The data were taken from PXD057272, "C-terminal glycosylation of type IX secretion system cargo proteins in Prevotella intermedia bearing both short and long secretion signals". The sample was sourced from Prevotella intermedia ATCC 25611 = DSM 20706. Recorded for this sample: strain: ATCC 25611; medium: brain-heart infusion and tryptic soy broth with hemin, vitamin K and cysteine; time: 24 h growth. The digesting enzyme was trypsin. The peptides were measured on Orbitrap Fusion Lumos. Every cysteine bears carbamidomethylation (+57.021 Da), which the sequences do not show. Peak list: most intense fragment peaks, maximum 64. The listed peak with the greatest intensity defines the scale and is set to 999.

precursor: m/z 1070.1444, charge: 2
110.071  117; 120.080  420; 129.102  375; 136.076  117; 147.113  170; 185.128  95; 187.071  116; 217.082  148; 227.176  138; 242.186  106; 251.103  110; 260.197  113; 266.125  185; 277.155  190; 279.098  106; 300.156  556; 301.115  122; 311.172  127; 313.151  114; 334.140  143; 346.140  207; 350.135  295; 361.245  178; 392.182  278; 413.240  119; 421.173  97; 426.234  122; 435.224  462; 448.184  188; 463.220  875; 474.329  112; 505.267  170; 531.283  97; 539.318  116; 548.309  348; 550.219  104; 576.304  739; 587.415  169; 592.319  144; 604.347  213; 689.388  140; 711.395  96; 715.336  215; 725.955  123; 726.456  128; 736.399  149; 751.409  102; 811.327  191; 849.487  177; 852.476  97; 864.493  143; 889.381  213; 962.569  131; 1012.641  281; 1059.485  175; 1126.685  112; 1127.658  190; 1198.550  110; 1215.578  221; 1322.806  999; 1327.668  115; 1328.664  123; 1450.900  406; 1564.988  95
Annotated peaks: 1322.806 [y12], 463.220 [b4], 576.304 [b5], 300.156 [b3], 435.224 [a4], 1450.900 [y13], 129.102 [y1-18], 548.309 [a5], 350.135 [ADY internal], 1012.641 [y9], 392.182 [DYL internal], 604.347 [b11-17^2], 277.155 [YL internal], 1127.658 [b10], 361.245 [y3], 147.113 [y1], 505.267 [DYLI internal], 587.415 [y5], 689.388 [b6], 227.176 [LI internal], 726.456 [y13^2 13C], 311.172 [PVN internal], 725.955 [y13^2], 426.234 [PSQI internal], 136.076 [imm. Y], 539.318 [PSQIL internal], 187.071 [AD internal], 313.151 [PSQ internal], 260.197 [y2], 474.329 [y4], 1126.685 [y10], 251.103 [DY-28 internal], 242.186 [y2-18], 279.098 [DY internal], 711.395 [b13-18^2], 185.128 [b2]
Peptide: IADYLIKPVNPSQILLTLK - very strong
Mods: none | Explained intensity: 67% | Bonds covered: 13 of 18 | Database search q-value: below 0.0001 | Stretches of unproven order: I1-A2, P8-V9, P11-I14